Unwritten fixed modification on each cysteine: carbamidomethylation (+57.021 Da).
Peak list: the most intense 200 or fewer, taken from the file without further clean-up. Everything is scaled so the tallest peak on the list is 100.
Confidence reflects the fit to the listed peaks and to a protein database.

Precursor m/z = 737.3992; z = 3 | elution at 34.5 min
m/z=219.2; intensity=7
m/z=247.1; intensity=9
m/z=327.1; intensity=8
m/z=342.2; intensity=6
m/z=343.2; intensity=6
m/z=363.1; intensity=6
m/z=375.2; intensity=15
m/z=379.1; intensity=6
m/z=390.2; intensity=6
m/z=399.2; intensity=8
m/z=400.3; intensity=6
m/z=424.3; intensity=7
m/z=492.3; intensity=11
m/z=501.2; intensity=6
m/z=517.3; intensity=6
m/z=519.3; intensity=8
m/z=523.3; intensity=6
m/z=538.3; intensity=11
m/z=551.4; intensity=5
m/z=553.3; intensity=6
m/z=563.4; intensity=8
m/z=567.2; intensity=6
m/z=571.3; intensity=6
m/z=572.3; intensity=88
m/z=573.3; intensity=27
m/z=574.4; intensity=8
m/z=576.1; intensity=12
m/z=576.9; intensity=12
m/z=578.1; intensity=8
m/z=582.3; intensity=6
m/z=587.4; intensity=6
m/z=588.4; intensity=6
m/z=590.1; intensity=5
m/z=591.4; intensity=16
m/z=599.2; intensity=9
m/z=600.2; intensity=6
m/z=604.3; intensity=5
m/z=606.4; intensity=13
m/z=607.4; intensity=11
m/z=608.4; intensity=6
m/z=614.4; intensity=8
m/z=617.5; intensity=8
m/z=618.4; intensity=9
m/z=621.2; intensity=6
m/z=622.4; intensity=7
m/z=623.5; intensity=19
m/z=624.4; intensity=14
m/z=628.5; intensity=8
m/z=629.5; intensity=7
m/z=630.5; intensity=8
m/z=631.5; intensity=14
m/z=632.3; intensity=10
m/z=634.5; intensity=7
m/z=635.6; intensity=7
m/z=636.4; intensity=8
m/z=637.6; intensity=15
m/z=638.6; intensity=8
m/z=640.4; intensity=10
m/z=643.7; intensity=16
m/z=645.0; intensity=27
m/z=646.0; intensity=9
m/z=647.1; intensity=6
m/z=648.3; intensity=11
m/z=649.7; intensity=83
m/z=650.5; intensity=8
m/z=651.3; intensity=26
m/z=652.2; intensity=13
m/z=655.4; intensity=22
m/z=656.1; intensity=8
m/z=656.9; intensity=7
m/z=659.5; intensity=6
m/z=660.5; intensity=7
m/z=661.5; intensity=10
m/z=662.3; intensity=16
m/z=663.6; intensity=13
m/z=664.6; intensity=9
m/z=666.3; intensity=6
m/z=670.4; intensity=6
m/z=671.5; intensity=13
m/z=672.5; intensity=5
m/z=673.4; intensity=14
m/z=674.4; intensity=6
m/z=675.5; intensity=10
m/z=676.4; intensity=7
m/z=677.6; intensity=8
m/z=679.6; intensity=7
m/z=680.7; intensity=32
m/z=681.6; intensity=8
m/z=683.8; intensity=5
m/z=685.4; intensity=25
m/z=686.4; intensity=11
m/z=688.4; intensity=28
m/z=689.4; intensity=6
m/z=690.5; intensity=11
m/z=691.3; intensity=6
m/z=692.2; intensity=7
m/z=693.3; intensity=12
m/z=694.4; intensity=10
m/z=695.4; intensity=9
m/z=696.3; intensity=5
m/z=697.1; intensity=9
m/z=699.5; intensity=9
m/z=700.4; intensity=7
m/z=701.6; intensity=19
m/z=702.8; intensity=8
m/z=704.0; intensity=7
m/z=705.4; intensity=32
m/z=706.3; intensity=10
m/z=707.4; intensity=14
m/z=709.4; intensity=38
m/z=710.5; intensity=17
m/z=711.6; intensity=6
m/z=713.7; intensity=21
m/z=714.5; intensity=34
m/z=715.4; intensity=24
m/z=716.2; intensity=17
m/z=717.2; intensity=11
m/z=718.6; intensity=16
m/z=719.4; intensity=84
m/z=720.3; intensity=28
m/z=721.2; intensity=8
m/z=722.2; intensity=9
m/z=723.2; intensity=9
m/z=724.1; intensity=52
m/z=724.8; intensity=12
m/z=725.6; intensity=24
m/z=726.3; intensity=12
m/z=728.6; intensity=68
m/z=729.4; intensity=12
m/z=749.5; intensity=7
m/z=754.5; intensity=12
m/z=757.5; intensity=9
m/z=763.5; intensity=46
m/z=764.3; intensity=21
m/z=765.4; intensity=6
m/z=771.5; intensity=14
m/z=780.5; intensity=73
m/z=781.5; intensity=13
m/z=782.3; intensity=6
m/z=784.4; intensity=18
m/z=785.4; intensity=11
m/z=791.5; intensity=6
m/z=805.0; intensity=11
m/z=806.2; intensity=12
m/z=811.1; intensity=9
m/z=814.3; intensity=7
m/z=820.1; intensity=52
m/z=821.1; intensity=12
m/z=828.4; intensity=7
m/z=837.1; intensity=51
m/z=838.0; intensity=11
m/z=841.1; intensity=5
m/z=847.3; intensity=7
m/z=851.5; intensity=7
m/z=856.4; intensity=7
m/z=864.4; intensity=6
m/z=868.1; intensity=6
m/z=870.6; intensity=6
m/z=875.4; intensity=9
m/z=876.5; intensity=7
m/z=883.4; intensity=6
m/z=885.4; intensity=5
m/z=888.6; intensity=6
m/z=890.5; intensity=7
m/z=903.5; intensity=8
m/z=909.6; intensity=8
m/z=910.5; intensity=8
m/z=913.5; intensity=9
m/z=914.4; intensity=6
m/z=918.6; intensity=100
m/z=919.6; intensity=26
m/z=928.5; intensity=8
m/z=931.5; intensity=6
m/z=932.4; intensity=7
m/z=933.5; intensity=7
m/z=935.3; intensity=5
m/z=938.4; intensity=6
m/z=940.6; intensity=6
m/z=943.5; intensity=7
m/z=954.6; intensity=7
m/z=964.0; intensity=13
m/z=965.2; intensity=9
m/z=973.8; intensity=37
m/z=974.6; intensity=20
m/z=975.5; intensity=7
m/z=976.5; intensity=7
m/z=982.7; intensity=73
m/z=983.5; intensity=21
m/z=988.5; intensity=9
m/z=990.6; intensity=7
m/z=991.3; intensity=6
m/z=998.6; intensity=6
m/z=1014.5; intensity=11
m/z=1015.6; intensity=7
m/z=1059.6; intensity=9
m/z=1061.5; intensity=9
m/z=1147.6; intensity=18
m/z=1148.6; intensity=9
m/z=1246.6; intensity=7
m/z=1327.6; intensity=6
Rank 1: FVQYLISAHHTEVLPTAQR
Conf.: high, 99%
Lower-ranked matches: n/a
Modified residues: none
Chemical formula: C101H156N28O28
Calculated mass: 2209.1644 Da
Backbone bonds with an ion: 13 of 18
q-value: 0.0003
Precursor neutral mass: 2209.176 Da
Residues whose order the peaks leave open: F1-V2, P15-R19
Peaks accounted for:
572.3: y5
685.4: y6
784.4: y7
913.5: y8
1014.5: y9
645.0: y11++
680.7: y12++
724.1: y13++
780.5: y14++
837.1: y15++
918.6: y16++
982.7: y17++
247.1: b2
375.2: b3
538.3: b4
651.3: b5
851.5: b7
1059.6: b9
649.7: b11++
763.5: b13++
820.1: b14++
219.2: a2
573.3: y5 isotope
652.2: b5 isotope
686.4: y6 isotope
785.4: y7 isotope
914.4: y8 isotope
1015.6: y9 isotope

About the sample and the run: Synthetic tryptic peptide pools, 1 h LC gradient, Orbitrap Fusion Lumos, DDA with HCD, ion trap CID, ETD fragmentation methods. Note that fragmentation was by CID. Fragment tolerance: 0.5 m/z. No biological sample was used; the peptides were synthesised.